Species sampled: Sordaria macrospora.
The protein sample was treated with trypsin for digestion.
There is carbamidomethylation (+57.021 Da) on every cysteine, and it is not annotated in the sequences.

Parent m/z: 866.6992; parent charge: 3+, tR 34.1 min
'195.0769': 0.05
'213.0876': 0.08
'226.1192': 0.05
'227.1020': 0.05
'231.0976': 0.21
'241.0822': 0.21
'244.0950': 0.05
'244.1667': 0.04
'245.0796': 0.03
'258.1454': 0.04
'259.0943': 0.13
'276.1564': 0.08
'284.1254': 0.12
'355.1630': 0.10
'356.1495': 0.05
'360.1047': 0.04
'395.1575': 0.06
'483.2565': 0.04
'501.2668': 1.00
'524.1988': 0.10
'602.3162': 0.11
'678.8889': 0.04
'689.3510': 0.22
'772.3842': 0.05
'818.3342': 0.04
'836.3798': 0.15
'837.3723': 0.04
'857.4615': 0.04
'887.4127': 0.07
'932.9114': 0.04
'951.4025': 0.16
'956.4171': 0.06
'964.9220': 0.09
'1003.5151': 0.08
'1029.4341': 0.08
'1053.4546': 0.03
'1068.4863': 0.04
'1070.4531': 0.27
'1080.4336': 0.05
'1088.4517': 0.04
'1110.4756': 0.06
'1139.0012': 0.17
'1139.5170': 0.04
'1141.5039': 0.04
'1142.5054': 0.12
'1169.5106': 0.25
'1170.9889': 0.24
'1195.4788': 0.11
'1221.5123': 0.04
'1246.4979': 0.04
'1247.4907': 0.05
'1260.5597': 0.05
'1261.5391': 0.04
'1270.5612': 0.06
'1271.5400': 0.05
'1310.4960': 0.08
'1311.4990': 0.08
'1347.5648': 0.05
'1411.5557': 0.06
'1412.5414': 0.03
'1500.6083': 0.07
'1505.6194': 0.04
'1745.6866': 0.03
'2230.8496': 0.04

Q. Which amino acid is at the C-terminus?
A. Residue: lysine (K).

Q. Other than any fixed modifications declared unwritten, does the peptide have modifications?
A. Yes, list oxidation on M16.

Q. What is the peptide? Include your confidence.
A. EEGPEEFRNVTDDEDM(ox)STPQEK
Reliability: 99%

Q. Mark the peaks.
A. 501.2668 y(4)+ | 1070.4531 b(9)-H2O+ | 1169.5106 b(10)-H2O+ | 689.3510 y(6)+ | 231.0976 a(2)+ | 241.0822 b(2)-H2O+ | 951.4025 y(8)+ | 836.3798 y(7)+ | 259.0943 b(2)+ | 284.1254 int EGP | 1195.4788 y(10)+ | 602.3162 y(5)+ | 355.1630 int PQE | 524.1988 b(5)-H2O+ | 276.1564 y(2)+ | 1311.4990 y(11)+ iso1 | 1310.4960 y(11)+ | 1500.6083 b(13)-H2O+ | 887.4127 y(8)-CH4SO+ | 1411.5557 y(12)+ | 1270.5612 b(11)-H2O+ | 395.1575 b(4)-H2O+ | 956.4171 b(8)-H2O+ | 226.1192 int PQ | 1080.4336 y(9)+ | 227.1020 int PE | 772.3842 y(7)-CH4SO+ | 1271.5400 b(11)-NH3+ | 360.1047 int DDE | 258.1454 y(2)-H2O+ | 483.2565 y(4)-H2O+ | 1088.4517 b(9)+ | 818.3342 b(7)+ | 1745.6866 b(15)-NH3+

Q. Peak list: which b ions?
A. b2, b7 and b9.

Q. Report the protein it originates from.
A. Aspartate--tRNA ligase, cytoplasmic (SMACR_00193, A0A8S9A0Y6), residues 437 to 458.

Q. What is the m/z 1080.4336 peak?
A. m/z 1080.4336 represents y(9)+, namely the last 9 residues (EDMSTPQEK), charge 1+.

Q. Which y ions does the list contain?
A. y2, y4, y5, y6, y7, y8, y9, y10, y11 and y12.